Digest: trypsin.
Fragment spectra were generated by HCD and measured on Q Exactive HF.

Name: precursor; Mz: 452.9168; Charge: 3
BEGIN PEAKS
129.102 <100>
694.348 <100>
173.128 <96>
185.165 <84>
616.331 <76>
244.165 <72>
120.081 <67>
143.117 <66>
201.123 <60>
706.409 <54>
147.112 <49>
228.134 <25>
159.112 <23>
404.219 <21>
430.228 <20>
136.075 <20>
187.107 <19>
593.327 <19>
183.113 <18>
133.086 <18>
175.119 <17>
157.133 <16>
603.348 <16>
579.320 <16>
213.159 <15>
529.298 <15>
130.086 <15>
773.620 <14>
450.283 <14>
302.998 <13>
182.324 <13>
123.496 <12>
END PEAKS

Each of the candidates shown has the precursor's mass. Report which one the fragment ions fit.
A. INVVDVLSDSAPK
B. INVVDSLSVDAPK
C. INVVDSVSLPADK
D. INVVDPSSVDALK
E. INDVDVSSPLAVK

The answer is INVVDSLSVDAPK, option B.

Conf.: high, 99%
Ion assignments:
m/z 147.11: y1
m/z 244.17: y2
m/z 430.23: y4
m/z 529.30: y5
m/z 616.33: y6
m/z 228.13: b2
m/z 129.10: y1-H2O
m/z 130.09: y1-NH3